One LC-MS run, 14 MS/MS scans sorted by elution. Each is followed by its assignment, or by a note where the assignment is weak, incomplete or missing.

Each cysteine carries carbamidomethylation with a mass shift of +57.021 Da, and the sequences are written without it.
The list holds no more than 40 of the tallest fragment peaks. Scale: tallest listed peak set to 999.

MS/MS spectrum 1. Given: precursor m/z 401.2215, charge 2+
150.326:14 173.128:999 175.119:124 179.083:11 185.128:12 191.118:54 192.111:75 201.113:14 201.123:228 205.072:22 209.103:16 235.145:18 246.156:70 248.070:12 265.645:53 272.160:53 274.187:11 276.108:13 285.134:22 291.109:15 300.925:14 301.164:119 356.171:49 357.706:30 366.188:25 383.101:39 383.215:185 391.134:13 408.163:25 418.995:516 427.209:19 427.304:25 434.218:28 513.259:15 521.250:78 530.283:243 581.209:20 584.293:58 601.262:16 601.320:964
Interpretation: SIAFHAR
Certainty: good
Residues whose order the peaks leave open: none
Assignments:
m/z 175.119: y1
m/z 246.156: y2
m/z 383.215: y3
m/z 530.283: y4
m/z 265.645: y4^2
m/z 601.320: y5
m/z 301.164: y5^2
m/z 357.706: y6^2
m/z 201.123: b2
m/z 272.160: b3
m/z 366.188: y3-NH3
m/z 513.259: y4-NH3
m/z 584.293: y5-NH3
m/z 173.128: a2
m/z 185.128: internal-IA
m/z 209.103: internal-HA
m/z 285.134: internal-FH
m/z 356.171: internal-AFH
m/z 427.209: internal-AFHA

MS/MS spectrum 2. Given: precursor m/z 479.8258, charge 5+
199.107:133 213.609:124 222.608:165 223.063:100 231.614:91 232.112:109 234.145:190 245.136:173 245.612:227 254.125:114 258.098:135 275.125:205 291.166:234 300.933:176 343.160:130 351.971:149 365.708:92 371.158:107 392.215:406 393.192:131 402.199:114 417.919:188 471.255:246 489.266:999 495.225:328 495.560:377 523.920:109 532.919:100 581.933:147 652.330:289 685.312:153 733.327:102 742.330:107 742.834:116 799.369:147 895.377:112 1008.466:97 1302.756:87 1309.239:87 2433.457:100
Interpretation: HHNTQGGYLHSHNLM[+15.9949]YPTGSK
Certainty: firm
Residues whose order the peaks leave open: N3-T4, Q5-Y8, H10-H12, S20-K21
Assignments:
m/z 234.145: y2
m/z 291.166: y3
m/z 392.215: y4
m/z 489.266: y5
m/z 245.136: y5^2
m/z 652.330: y6
m/z 799.369: y7
m/z 275.125: b2
m/z 245.612: b4^2
m/z 895.377: b8
m/z 1008.466: b9
m/z 685.312: b12^2
m/z 742.330: b13^2
m/z 495.225: b13^3
m/z 532.919: b14^3
m/z 581.933: b15^3
m/z 471.255: y5-H2O
m/z 371.158: b3-H2O
m/z 733.327: b13-H2O^2
m/z 199.107: internal-PT
m/z 343.160: internal-PTGS
m/z 495.560: b13^3 iso1
m/z 742.834: b13^2 iso1

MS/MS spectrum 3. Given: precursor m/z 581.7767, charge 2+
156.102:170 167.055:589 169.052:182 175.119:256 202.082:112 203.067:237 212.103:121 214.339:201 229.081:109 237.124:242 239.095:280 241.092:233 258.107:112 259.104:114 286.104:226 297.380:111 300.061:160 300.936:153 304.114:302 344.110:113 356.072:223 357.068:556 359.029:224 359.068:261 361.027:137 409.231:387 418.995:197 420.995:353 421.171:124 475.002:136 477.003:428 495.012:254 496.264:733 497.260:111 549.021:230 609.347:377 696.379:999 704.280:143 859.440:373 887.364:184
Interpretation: SDTYSISPHR
Certainty: firm
Residues whose order the peaks leave open: S1-D2, P8-H9
Assignments:
m/z 175.119: y1
m/z 409.231: y3
m/z 496.264: y4
m/z 609.347: y5
m/z 696.379: y6
m/z 859.440: y7
m/z 203.067: b2
m/z 304.114: b3
m/z 286.104: b3-H2O

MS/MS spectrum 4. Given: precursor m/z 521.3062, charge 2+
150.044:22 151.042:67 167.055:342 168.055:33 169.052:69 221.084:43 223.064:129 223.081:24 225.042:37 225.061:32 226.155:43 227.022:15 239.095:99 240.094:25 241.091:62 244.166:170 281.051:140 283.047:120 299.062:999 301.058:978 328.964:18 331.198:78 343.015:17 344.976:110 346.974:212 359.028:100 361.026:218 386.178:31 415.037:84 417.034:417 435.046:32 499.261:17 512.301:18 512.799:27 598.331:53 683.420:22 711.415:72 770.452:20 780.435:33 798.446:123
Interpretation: RNDIVISPK
Certainty: good
Residues whose order the peaks leave open: R1-D3, P8-K9
Assignments:
m/z 244.166: y2
m/z 331.198: y3
m/z 386.178: b3
m/z 499.261: b4
m/z 598.331: b5
m/z 711.415: b6
m/z 798.446: b7
m/z 226.155: y2-H2O
m/z 780.435: b7-H2O
m/z 683.420: a6
m/z 770.452: a7
m/z 512.301: precursor-H2O^2

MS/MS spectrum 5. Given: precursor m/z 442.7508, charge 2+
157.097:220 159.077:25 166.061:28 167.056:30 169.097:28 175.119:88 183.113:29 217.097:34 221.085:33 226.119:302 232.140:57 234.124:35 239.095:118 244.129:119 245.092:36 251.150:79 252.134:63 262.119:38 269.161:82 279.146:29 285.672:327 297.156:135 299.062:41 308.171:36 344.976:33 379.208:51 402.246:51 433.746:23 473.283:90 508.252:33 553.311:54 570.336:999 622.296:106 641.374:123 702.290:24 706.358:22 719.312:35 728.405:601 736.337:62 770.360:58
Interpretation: GVSAPALNR
Certainty: good
Residues whose order the peaks leave open: G1-V2, L7-N8
Assignments:
m/z 175.119: y1
m/z 402.246: y3
m/z 473.283: y4
m/z 570.336: y5
m/z 285.672: y5^2
m/z 641.374: y6
m/z 728.405: y7
m/z 157.097: b2
m/z 244.129: b3
m/z 553.311: y5-NH3
m/z 226.119: b3-H2O
m/z 297.156: b4-H2O
m/z 433.746: precursor-H2O^2
m/z 159.077: internal-SA
m/z 169.097: internal-AP

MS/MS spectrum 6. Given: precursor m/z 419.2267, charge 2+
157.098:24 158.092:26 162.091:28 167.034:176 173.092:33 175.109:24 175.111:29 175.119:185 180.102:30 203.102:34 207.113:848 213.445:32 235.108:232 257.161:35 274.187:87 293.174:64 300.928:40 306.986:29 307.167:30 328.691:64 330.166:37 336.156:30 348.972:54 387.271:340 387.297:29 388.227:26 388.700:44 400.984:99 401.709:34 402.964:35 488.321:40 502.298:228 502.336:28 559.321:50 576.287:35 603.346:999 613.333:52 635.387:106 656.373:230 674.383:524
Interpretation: YATDIVR
Certainty: good
Residues whose order the peaks leave open: none
Assignments:
m/z 175.119: y1
m/z 274.187: y2
m/z 387.271: y3
m/z 502.298: y4
m/z 603.346: y5
m/z 674.383: y6
m/z 235.108: b2
m/z 336.156: b3
m/z 158.092: y1-NH3
m/z 257.161: y2-NH3
m/z 293.174: y5-H2O^2
m/z 656.373: y6-H2O
m/z 328.691: y6-H2O^2
m/z 207.113: a2
m/z 173.092: internal-AT
m/z 330.166: internal-TDI

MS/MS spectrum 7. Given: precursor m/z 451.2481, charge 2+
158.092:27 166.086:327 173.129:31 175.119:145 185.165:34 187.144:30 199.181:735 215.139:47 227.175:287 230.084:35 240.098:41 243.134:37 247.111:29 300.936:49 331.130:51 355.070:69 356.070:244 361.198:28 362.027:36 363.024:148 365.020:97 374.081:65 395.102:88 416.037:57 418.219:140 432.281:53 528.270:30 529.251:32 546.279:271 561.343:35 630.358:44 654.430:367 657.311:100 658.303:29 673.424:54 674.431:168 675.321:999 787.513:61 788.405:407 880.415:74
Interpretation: ILEQGWR
Certainty: good
Residues whose order the peaks leave open: none
Assignments:
m/z 175.119: y1
m/z 361.198: y2
m/z 418.219: y3
m/z 546.279: y4
m/z 675.321: y5
m/z 788.405: y6
m/z 227.175: b2
m/z 158.092: y1-NH3
m/z 528.270: y4-H2O
m/z 529.251: y4-NH3
m/z 657.311: y5-H2O
m/z 199.181: a2
m/z 215.139: internal-LE-CO
m/z 243.134: internal-LE

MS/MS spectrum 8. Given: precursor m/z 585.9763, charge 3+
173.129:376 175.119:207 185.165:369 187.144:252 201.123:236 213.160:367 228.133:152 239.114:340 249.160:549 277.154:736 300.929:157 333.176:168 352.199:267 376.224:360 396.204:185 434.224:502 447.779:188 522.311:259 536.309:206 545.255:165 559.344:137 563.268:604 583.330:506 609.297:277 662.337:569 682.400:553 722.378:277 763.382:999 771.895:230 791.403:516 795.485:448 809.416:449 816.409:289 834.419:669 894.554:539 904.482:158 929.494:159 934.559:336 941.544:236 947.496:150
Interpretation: TLHEQLSLATVETGEK
Certainty: firm
Residues whose order the peaks leave open: T1-H3, E4-Q5, G14-K16
Assignments:
m/z 333.176: y3
m/z 434.224: y4
m/z 563.268: y5
m/z 662.337: y6
m/z 763.382: y7
m/z 834.419: y8
m/z 947.496: y9
m/z 352.199: b3
m/z 609.297: b5
m/z 722.378: b6
m/z 809.416: b7
m/z 545.255: y5-H2O
m/z 816.409: y8-H2O
m/z 929.494: y9-H2O
m/z 791.403: b7-H2O
m/z 396.204: b7-H2O^2
m/z 904.482: b8-H2O
m/z 187.144: a2
m/z 173.129: internal-LS-CO
m/z 201.123: internal-LS

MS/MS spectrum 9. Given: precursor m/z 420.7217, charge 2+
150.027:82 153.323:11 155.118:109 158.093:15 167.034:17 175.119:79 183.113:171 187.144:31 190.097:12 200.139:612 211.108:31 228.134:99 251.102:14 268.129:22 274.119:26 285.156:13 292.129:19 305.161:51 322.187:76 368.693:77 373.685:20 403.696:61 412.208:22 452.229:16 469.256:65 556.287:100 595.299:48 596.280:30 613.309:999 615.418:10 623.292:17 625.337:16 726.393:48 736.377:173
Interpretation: NLGSFFR
Certainty: good
Residues whose order the peaks leave open: none
Assignments:
m/z 175.119: y1
m/z 322.187: y2
m/z 469.256: y3
m/z 556.287: y4
m/z 613.309: y5
m/z 726.393: y6
m/z 228.134: b2
m/z 285.156: b3
m/z 158.093: y1-NH3
m/z 305.161: y2-NH3
m/z 452.229: y3-NH3
m/z 595.299: y5-H2O
m/z 596.280: y5-NH3
m/z 211.108: b2-NH3
m/z 268.129: b3-NH3
m/z 200.139: a2
m/z 412.208: precursor-NH3^2
m/z 274.119: internal-GSF-H2O
m/z 292.129: internal-GSF

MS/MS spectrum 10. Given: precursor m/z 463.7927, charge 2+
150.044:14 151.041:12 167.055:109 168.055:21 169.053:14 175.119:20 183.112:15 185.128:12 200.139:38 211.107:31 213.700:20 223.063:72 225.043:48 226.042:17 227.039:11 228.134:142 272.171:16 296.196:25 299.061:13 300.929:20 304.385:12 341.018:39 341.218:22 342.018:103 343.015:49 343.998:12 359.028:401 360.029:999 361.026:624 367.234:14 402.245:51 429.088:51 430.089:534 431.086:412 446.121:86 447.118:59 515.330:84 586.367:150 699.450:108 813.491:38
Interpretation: LNIALINR
Certainty: good
Residues whose order the peaks leave open: I6-N7
Assignments:
m/z 175.119: y1
m/z 402.245: y3
m/z 515.330: y4
m/z 586.367: y5
m/z 699.450: y6
m/z 813.491: y7
m/z 228.134: b2
m/z 341.218: b3
m/z 211.107: b2-NH3
m/z 200.139: a2

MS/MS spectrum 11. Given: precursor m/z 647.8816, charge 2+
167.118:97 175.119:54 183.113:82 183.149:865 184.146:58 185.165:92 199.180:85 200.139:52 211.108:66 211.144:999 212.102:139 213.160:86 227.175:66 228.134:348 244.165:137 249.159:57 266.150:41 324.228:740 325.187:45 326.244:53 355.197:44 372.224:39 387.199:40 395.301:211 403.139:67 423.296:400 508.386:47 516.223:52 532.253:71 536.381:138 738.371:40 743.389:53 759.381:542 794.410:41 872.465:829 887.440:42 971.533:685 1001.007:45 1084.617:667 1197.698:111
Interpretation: no confident match

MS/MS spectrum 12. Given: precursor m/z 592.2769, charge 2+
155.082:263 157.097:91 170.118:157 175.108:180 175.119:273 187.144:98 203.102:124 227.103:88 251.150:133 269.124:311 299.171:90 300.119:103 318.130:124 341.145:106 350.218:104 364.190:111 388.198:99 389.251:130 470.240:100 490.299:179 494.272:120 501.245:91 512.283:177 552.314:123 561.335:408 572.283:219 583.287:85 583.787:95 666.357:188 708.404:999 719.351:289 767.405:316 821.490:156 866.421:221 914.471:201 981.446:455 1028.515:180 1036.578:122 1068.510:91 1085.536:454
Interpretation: TTDFFAYYR
Certainty: good
Residues whose order the peaks leave open: none
Assignments:
m/z 175.119: y1
m/z 501.245: y3
m/z 572.283: y4
m/z 719.351: y5
m/z 866.421: y6
m/z 981.446: y7
m/z 203.102: b2
m/z 318.130: b3
m/z 300.119: b3-H2O
m/z 175.108: a2

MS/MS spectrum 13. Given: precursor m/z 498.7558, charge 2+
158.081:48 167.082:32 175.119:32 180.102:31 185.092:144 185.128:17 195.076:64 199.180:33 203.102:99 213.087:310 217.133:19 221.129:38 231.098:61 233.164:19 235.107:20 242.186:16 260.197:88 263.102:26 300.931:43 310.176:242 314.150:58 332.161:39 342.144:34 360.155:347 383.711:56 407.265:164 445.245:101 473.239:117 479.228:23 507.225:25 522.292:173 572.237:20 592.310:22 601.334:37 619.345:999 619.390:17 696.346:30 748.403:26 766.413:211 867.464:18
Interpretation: ETFPDFIK
Certainty: firm
Residues whose order the peaks leave open: I7-K8
Assignments:
m/z 260.197: y2
m/z 407.265: y3
m/z 522.292: y4
m/z 619.345: y5
m/z 310.176: y5^2
m/z 766.413: y6
m/z 383.711: y6^2
m/z 867.464: y7
m/z 231.098: b2
m/z 242.186: y2-H2O
m/z 601.334: y5-H2O
m/z 748.403: y6-H2O
m/z 213.087: b2-H2O
m/z 360.155: b3-H2O
m/z 572.237: b5-H2O
m/z 203.102: a2
m/z 235.107: internal-DF-CO
m/z 263.102: internal-DF
m/z 473.239: internal-PDFI
m/z 507.225: internal-FPDF

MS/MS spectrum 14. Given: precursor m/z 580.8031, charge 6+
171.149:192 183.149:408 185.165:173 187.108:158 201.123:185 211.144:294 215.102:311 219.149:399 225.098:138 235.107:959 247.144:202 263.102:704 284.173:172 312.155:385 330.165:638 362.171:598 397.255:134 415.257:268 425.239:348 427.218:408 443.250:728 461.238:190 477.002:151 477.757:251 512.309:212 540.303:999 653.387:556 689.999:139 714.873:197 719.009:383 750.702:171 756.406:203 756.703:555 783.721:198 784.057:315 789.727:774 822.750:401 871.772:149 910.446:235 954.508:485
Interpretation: LSEIPIVDFVVISHSHYDHLSHPTVMEIHK
Certainty: firm
Residues whose order the peaks leave open: L1-S2, V7-D8, H14-D18, H19-H22, P23-T24, V25-E27, H29-K30
Assignments:
m/z 284.173: y2
m/z 397.255: y3
m/z 756.406: y6
m/z 954.508: y8
m/z 477.757: y8^2
m/z 714.873: y12^2
m/z 689.999: y17^3
m/z 719.009: y18^3
m/z 756.703: y19^3
m/z 789.727: y20^3
m/z 822.750: y21^3
m/z 871.772: y22^3
m/z 201.123: b2
m/z 330.165: b3
m/z 443.250: b4
m/z 540.303: b5
m/z 653.387: b6
m/z 312.155: b3-H2O
m/z 425.239: b4-H2O
m/z 415.257: a4
m/z 512.309: a5
m/z 183.149: internal-IP-CO
m/z 187.108: internal-VD-CO
m/z 211.144: internal-IP
m/z 215.102: internal-VD
m/z 219.149: internal-FV-CO
m/z 225.098: internal-SH
m/z 235.107: internal-DF-CO
m/z 247.144: internal-FV
m/z 263.102: internal-DF
m/z 362.171: internal-VDF
m/z 427.218: internal-SEIP
m/z 461.238: internal-VDFV

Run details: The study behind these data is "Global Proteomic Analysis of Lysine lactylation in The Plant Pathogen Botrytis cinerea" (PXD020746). Conditions of this sample: organism: Botrytis cinerea; strain: B05.10; material: mycelium; genotype: wild type; medium: YEPD; extract: anti-lactyllysine enriched tryptic peptides. Digest: trypsin. Tandem mass spectra were obtained on Q Exactive HF by means of HCD fragmentation.